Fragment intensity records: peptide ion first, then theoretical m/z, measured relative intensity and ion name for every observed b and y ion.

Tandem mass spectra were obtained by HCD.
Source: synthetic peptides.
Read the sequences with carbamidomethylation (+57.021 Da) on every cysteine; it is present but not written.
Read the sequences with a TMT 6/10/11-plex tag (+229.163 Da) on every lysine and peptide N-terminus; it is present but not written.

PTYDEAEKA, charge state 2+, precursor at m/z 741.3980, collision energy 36
[428.271, 310] b(2)
[447.313, 600] y(2)
[576.355, 280] y(3)
[591.334, 170] b(3)
[647.393, 360] y(4)
[696.874, 410] b(8)++
[706.361, 1000] b(4)
[776.435, 680] y(5)
[835.404, 400] b(5)
[891.462, 330] y(6)
[906.441, 240] b(6)
[1035.483, 410] b(7)
[1054.525, 290] y(7)
[1155.573, 200] y(8)

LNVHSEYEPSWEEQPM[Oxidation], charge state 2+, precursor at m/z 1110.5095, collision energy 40
[166.053, 450] y(1)
[263.106, 1000] y(2)
[343.254, 140] b(1)
[457.297, 490] b(2)
[556.366, 440] b(3)
[601.306, 120] b(8)++
[649.833, 20] b(9)++
[693.424, 290] b(4)
[780.457, 130] b(5)
[909.499, 170] b(6)
[1072.562, 90] b(7)
[1201.605, 70] b(8)

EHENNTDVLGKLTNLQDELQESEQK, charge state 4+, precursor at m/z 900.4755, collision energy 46
[248.639, 110] b(2)++
[313.161, 150] b(3)++
[359.213, 500] b(1)
[370.182, 440] b(4)++
[376.276, 910] y(1)
[427.204, 410] b(5)++
[477.728, 120] b(6)++
[496.272, 550] b(2)
[504.334, 590] y(2)
[535.241, 1000] b(7)++
[584.775, 70] b(8)++
[625.314, 310] b(3)
[633.377, 250] y(3)
[720.409, 470] y(4)
[739.357, 160] b(4)
[848.457, 170] b(11)++
[849.452, 300] y(5)
[853.400, 110] b(5)
[904.999, 30] b(12)++
[954.448, 30] b(6)
[960.498, 80] b(21)+++
[977.510, 80] y(6)
[1012.544, 80] b(14)++
[1069.086, 20] b(15)++
[1069.475, 230] b(7)
[1090.594, 30] y(7)
[1168.543, 60] b(8)
[1190.629, 40] b(17)++
[1281.627, 40] b(9)

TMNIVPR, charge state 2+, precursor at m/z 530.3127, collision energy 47
[175.119, 320] y(1)
[272.172, 320] y(2)
[331.218, 150] b(1)
[371.240, 60] y(3)
[462.258, 200] b(2)
[484.324, 50] y(4)
[576.301, 1000] b(3)
[598.367, 40] y(5)
[689.385, 230] b(4)
[729.408, 60] y(6)
[788.454, 30] b(5)

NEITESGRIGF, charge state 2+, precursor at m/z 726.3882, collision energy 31
[166.086, 160] y(1)
[223.108, 160] y(2)
[336.192, 90] y(3)
[344.213, 330] b(1)
[473.256, 900] b(2)
[492.293, 40] y(4)
[549.314, 100] y(5)
[558.796, 940] b(8)++
[586.340, 630] b(3)
[615.338, 140] b(9)++
[636.346, 890] y(6)
[643.849, 410] b(10)++
[687.387, 400] b(4)
[765.389, 180] y(7)
[816.430, 1000] b(5)
[866.437, 690] y(8)
[903.462, 270] b(6)
[960.484, 200] b(7)
[979.521, 810] y(9)
[1108.563, 450] y(10)